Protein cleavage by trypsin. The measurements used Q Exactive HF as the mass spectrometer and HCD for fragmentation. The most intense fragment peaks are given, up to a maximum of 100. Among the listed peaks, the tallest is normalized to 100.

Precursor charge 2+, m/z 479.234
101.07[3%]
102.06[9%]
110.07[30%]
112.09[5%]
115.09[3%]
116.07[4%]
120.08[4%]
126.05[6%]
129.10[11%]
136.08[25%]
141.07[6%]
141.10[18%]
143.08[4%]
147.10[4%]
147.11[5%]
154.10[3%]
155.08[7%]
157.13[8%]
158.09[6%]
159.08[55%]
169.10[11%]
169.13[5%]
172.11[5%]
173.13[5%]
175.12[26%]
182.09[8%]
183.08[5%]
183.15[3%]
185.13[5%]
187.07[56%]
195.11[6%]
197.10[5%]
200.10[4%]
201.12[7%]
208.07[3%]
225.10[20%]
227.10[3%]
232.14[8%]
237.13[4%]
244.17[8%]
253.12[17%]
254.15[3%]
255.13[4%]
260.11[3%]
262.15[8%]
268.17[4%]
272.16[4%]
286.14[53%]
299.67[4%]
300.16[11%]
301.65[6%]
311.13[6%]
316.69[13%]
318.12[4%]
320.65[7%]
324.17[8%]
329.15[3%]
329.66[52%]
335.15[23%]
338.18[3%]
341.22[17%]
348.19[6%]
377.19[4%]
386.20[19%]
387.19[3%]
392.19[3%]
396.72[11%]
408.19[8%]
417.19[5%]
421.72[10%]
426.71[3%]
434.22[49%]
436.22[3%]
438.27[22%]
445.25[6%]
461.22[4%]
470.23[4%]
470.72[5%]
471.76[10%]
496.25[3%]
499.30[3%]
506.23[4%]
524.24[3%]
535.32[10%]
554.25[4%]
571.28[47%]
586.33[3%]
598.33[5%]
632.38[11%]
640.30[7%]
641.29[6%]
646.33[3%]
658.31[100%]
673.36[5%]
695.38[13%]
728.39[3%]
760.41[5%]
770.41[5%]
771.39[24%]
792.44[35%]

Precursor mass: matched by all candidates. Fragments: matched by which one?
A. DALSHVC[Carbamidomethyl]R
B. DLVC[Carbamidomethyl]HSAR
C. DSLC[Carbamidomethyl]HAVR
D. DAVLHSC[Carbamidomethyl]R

Candidate A: DALSHVC[Carbamidomethyl]R. b and y ions that find a matching peak: 13 for A, 2 for B, 2 for C and 7 for D.

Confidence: 0.99
Assignments: 175.12 (y1); 335.15 (y2); 434.22 (y3); 571.28 (y4); 286.14 (y4++); 658.31 (y5); 329.66 (y5++); 771.39 (y6); 386.20 (y6++); 421.72 (y7++); 187.07 (b2); 300.16 (b3); 524.24 (b5); 158.09 (y1-NH3); 318.12 (y2-NH3); 417.19 (y3-NH3); 554.25 (y4-NH3); 640.30 (y5-H2O); 641.29 (y5-NH3); 320.65 (y5-H2O++); 506.23 (b5-H2O); 159.08 (a2); 272.16 (a3); 496.25 (a5); 470.23 (precursor-H2O++); 470.72 (precursor-NH3++); 157.13 (internal-AL-CO); 173.13 (internal-LS-CO); 185.13 (internal-AL); 197.10 (internal-SH-CO); 201.12 (internal-LS); 225.10 (internal-SH); 237.13 (internal-HV); 260.11 (internal-VC[Carbamidomethyl]); 324.17 (internal-SHV); 338.18 (internal-LSH); 110.07 (imm(H)); 112.09 (imm(R-NH3))